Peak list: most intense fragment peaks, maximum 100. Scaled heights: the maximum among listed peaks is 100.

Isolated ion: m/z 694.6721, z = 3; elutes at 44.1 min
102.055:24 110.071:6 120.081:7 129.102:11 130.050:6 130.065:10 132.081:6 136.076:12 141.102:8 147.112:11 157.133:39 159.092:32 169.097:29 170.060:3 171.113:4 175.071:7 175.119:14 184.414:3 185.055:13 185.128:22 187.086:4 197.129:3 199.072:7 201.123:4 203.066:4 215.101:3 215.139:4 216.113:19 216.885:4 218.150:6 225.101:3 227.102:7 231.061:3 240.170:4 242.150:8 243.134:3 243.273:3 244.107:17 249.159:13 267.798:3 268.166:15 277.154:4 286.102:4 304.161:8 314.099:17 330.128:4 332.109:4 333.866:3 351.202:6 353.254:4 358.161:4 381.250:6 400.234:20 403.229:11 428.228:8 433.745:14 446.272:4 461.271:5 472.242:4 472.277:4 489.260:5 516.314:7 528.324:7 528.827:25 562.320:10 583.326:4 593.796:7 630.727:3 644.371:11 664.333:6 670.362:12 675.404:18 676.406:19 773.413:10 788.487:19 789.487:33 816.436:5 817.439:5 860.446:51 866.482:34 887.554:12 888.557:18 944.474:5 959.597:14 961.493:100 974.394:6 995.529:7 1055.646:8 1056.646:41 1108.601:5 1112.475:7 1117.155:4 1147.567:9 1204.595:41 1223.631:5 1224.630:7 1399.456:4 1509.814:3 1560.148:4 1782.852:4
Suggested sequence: VN[Deamidated]DTADEIDLEPVSHSALR
Probability: 0.90
Monoisotopic mass: 2080.9913 Da; Precursor error: +1.5 ppm; Share of listed intensity explained: 14%; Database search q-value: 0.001; Neutral mass: 2080.994 Da; Residues whose order the peaks leave open: V1-N2, T4-I8, P12-V13, S16-L18
Labelled peaks: 102.055: imm E; 110.071: imm H; 175.119: y1+; 215.101: b2+; 330.128: b3+; 433.745: y8++; 446.272: y4+; 489.260: y9-H2O++; 583.326: y5+; 670.362: y6+; 866.482: y8+; 974.394: b9+; 995.529: y9+; 1108.601: y10+; 1223.631: y11+; 1224.630: y11+ iso1

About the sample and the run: Organisms in this study: Homo sapiens and Mycobacterium tuberculosis H37Rv. Sample details: material: exhaled breath condensate; extract: total protein, trypsin digest. For digestion, trypsin was used. The mass spectrometer used for acquisition was Q Exactive HF-X.